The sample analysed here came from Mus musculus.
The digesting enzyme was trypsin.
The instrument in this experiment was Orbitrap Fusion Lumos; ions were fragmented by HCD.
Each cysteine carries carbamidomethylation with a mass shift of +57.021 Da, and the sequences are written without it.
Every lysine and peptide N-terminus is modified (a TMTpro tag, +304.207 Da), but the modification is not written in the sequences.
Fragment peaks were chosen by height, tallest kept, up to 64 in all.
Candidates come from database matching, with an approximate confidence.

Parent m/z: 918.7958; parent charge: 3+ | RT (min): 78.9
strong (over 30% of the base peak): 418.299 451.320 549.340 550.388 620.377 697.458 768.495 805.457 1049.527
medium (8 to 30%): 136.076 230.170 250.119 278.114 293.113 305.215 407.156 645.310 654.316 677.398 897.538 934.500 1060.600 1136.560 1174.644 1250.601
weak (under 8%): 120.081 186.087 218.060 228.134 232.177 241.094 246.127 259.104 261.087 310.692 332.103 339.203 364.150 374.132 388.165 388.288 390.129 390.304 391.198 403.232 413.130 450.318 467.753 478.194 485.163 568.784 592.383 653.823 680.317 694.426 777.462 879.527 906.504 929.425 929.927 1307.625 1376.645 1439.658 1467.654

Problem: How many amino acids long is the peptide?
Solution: Length: 19 residues.

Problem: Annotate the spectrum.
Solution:
451.320	y1 +K
550.388	y2 +V
697.458	y3 +F
768.495	y4 +A
897.538	y5 +E
1060.600	y6 +Y
1174.644	y7 +N
418.299	b1 +L
549.340	b2 +M
620.377	b3 +A
677.398	b4 +G
805.457	b5 +Q
934.500	b6 +E
1049.527	b7 +D
1136.560	b8 +S
1250.601	b9 +N
1307.625	b10 +G
1467.654	b11 +C
879.527	y5-H2O
390.304	a1
592.383	a3
777.462	a5
906.504	a6
1439.658	a11
186.087	internal-GQ
218.060	internal-GC
228.134	internal-IN
241.094	internal-SNG-H2O
250.119	internal-NY-CO
259.104	internal-SNG
278.114	internal-NY
293.113	internal-YE
332.103	internal-NGC
364.150	internal-YEA
374.132	internal-DSNG
388.165	internal-CIN
391.198	internal-INY
407.156	internal-NYE
478.194	internal-NYEA
120.081	Imm-F
136.076	Imm-Y
305.215	intact tag

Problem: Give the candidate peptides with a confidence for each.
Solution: LMAGQEDSNGCINYEAFVK [99%]

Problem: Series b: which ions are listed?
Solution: b1, b2, b3, b4, b5, b6, b7, b8, b9, b10 and b11.

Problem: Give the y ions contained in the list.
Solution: y1, y2, y3, y4, y5, y6 and y7.

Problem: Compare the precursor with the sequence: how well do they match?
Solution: +0.2 ppm, based on a calculated m/z of 918.7956.